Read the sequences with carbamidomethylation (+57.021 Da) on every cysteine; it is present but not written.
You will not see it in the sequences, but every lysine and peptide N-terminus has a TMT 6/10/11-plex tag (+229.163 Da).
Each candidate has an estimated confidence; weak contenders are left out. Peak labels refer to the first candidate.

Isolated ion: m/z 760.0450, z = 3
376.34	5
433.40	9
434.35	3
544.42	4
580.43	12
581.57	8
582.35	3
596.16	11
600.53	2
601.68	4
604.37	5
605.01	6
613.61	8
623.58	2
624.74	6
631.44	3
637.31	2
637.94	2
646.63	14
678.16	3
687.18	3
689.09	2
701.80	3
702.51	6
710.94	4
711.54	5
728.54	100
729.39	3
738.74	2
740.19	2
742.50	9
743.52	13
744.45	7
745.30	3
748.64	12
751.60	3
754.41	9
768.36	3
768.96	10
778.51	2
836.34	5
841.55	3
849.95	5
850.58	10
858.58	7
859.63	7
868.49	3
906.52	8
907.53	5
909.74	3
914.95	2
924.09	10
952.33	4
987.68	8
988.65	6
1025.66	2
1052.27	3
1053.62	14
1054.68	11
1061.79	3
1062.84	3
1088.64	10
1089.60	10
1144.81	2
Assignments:
y1	376.34
y2	433.40
y3	580.43
y4	743.52
y5	858.58
y6	987.68
y7	1088.64
y8^2+	613.61
b3	544.42
b4	631.44
b5	778.51
b6	906.52
b7	1053.62
b8^2+	596.16
b9^2+	646.63
b10^2+	710.94
b12^2+	849.95
precursor-H2O^3+	754.41
y2 13C	434.35
y4 13C	744.45
b6 13C	907.53
y6 13C	988.65
b7 13C	1054.68
Rank 1: NAESFQFHTEDYFGK [0.99]
Chemical formula: C99[13C]8H150N22[15N]2O31
Calculated mass: 2277.1108 Da
Precursor mass error: +1.0 ppm
Explained intensity: 38%
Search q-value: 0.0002
Protein: Breast cancer type 2 susceptibility protein (BRCA2, P51587)
Protein positions: 2556-2570
Observed mass: 2277.113 Da
Order not shown by the fragments: N1-E3

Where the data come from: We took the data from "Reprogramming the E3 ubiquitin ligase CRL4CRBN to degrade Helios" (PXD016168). The sample material stems from Homo sapiens. Sample conditions: run type: fraction series; strain: Jurkat; material: cells; health: T-cell acute lymphoblastic leukemia cell line; time: 4 hours; tmt channels: vehicle (DMSO) x3, ALV1 1 µM, ALV2 1 µM; fraction: 20. The digesting enzyme was trypsin. Acquisition details: instrument Orbitrap Fusion Lumos, fragmentation CID. The fragment scans are low resolution (about ±0.5 m/z).